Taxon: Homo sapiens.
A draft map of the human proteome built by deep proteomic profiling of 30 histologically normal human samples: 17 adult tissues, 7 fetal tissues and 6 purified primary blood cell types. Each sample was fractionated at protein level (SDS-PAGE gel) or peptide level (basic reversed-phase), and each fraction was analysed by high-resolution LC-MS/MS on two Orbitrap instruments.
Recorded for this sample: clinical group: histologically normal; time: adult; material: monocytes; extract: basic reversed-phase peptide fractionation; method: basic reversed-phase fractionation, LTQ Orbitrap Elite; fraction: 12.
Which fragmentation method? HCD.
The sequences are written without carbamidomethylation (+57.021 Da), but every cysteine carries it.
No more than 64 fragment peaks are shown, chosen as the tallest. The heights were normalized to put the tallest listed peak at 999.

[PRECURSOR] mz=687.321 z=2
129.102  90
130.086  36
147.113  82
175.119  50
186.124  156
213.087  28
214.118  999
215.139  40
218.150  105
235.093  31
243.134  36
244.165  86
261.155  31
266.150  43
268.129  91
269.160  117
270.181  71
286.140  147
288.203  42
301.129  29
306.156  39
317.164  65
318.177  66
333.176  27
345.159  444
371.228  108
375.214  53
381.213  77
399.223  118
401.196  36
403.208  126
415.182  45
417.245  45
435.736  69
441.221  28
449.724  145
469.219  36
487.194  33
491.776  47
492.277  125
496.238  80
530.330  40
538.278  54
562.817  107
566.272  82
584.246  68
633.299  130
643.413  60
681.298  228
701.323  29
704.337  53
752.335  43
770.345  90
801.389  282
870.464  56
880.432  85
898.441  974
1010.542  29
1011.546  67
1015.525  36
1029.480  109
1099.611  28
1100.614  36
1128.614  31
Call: [Carbamyl]-GLMMPPAHYDAK - 99%
Modifications: carbamylation on the N-terminus
Chemical formula: C60H92N16O17S2
Intensity explained: 67%
Cleavages seen: 10 of 11
Organism: Homo sapiens
Observed mass: 1372.627 Da
Residues whose order the peaks leave open: G1-L2
Fragment ions:
129.102  90 "y(1)-H2O+"
130.086  36 "y(1)-NH3+"
147.113  82 "y(1)+"
175.119  50 "?"
186.124  156 "a(2)+"
213.087  28 "?"
214.118  999 "b(2)+"
215.139  40 "?"
218.150  105 "y(2)+"
235.093  31 "?"
243.134  36 "?"
244.165  86 "?"
261.155  31 "?"
266.150  43 "PPA internal"
268.129  91 "?"
269.160  117 "?"
270.181  71 "?"
286.140  147 "?"
288.203  42 "?"
301.129  29 "HY internal"
306.156  39 "PAH internal"
317.164  65 "a(3)+"
318.177  66 "?"
333.176  27 "y(3)+"
345.159  444 "b(3)+"
371.228  108 "?"
375.214  53 "?"
381.213  77 "?"
399.223  118 "?"
401.196  36 "y(7)++"
403.208  126 "PPAH internal"
415.182  45 "?"
417.245  45 "?"
435.736  69 "?"
441.221  28 "?"
449.724  145 "y(8)++"
469.219  36 "PAHY internal"
487.194  33 "AHYD internal"
491.776  47 "?"
492.277  125 "?"
496.238  80 "y(4)+"
530.330  40 "?"
538.278  54 "?"
562.817  107 "?"
566.272  82 "PPAHY internal"
584.246  68 "PAHYD internal"
633.299  130 "y(5)+"
643.413  60 "?"
681.298  228 "PPAHYD internal"
701.323  29 "?"
704.337  53 "y(6)+"
752.335  43 "?"
770.345  90 "?"
801.389  282 "y(7)+"
870.464  56 "?"
880.432  85 "y(8)-H2O+"
898.441  974 "y(8)+"
1010.542  29 "?"
1011.546  67 "?"
1015.525  36 "?"
1029.480  109 "y(9)+"
1099.611  28 "?"
1100.614  36 "?"
1128.614  31 "?"